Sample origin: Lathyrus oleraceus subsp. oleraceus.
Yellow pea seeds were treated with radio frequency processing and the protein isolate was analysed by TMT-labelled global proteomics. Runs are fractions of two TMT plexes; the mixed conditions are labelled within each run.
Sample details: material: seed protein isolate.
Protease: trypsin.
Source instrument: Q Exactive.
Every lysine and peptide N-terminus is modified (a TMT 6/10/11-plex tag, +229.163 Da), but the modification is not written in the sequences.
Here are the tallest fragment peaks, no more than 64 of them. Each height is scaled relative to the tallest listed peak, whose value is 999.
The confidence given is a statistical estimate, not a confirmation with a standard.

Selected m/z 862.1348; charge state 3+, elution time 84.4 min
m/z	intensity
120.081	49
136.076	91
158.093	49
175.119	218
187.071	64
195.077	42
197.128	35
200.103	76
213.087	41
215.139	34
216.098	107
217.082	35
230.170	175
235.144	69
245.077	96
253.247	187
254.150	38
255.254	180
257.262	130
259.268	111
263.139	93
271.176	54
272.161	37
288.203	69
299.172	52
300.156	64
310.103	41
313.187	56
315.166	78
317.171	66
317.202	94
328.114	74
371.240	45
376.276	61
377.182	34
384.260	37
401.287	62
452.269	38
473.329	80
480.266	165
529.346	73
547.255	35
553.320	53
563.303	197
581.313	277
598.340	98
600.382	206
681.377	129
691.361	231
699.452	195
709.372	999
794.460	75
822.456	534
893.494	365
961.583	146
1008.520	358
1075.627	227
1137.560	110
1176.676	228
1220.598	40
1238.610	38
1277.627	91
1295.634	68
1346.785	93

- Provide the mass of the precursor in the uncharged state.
  2583.383 Da, i.e. (m/z − 1.00728) × 3.

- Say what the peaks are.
  * 175.119 = y1 +R
* 288.203 = y2 +L
* 401.287 = y3 +L
* 529.346 = y4 +Q
* 600.382 = y5 +A
* 699.452 = y6 +V
* 961.583 = y8 +VY
* 1075.627 = y9 +N
* 1176.676 = y10 +T
* 1346.785 = y12 +GL
* 317.202 = b1 +S
* 480.266 = b2 +Y
* 581.313 = b3 +T
* 709.372 = b4 +Q
* 822.456 = b5 +L
* 893.494 = b6 +A
* 1008.520 = b7 +D
* 1137.560 = b8 +E
* 1238.610 = b9 +T
* 1295.634 = b10 +G
* 158.093 = y1-NH3
* 271.176 = y2-NH3
* 384.260 = y3-NH3
* 563.303 = b3-H2O
* 691.361 = b4-H2O
* 1220.598 = b9-H2O
* 1277.627 = b10-H2O
* 452.269 = a2
* 553.320 = a3
* 681.377 = a4
* 794.460 = a5
* 187.071 = int(AD)
* 197.128 = int(LT-H2O)
* 200.103 = int(AQ)
* 215.139 = int(LT)
* 216.098 = int(TN)
* 217.082 = int(DE-CO)
* 235.144 = int(VY-CO)
* 245.077 = int(DE)
* 254.150 = int(TGL-H2O)
* 263.139 = int(VY)
* 272.161 = int(TGL)
* 299.172 = int(VAQ)
* 300.156 = int(LAD)
* 313.187 = int(QLA)
* 315.166 = int(TNV)
* 377.182 = int(NVY)
* 136.076 = immonium Y
* 230.170 = tag ion

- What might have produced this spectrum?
  SYTQLADETGLTNVYVAQLLR (confidence 99%)

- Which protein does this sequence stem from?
  Cyanate hydratase (CYN, A0A9D4W7E6, Pisum sativum), residues 22 to 42.